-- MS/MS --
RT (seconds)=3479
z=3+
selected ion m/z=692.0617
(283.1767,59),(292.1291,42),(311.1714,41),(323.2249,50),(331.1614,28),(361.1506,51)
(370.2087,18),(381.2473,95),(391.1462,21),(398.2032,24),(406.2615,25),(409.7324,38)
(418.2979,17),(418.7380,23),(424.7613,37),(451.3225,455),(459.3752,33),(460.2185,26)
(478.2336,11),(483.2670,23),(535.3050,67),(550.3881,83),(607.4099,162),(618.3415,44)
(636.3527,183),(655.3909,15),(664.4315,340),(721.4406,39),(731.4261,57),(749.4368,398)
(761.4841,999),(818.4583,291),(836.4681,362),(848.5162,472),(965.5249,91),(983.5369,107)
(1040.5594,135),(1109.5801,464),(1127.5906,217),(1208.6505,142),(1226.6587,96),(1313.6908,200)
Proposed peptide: [TMTpro]-TETISFGSVSPGGVK[TMTpro] 99%
PTMs: a TMTpro tag on the N-terminus and a TMTpro tag on K15 | Molecular formula: C80[13C]14H154N18[15N]4O29 | Calculated mass: 2073.1603 Da | Precursor error: +1.4 ppm | Bond coverage: 14 of 14 | Order not fixed by the main ion series: none
Assigned peaks:
451.3225  y1+
550.3881  y2+
607.4099  y3+
664.4315  y4+
761.4841  y5+
381.2473  y5++
848.5162  y6+
424.7613  y6++
406.2615  b1+
535.3050  b2+
636.3527  b3+
749.4368  b4+
836.4681  b5+
983.5369  b6+
1040.5594  b7+
1127.5906  b8+
1226.6587  b9+
1313.6908  b10+
618.3415  b3-H2O+
731.4261  b4-H2O+
818.4583  b5-H2O+
965.5249  b6-H2O+
1109.5801  b8-H2O+
1208.6505  b9-H2O+
721.4406  a4+
292.1291  int. SFG
311.1714  int. PGGV
331.1614  int. GSVS

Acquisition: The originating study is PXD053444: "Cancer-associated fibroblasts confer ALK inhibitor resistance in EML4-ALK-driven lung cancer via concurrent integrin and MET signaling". Material from Homo sapiens was analysed. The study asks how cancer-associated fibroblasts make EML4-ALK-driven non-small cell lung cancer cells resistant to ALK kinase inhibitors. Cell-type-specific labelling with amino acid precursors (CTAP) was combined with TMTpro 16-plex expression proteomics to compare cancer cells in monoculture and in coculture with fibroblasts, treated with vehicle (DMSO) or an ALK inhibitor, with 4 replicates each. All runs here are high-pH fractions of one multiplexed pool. The sample: run type: fraction series; extract: whole proteome (no phospho-enrichment); tmt channels: vehicle (DMSO) or ALK inhibitor (AL1), monoculture or coculture with fibroblasts, 4 replicates each; fraction: 18. Enzyme: trypsin. Source instrument: Q Exactive.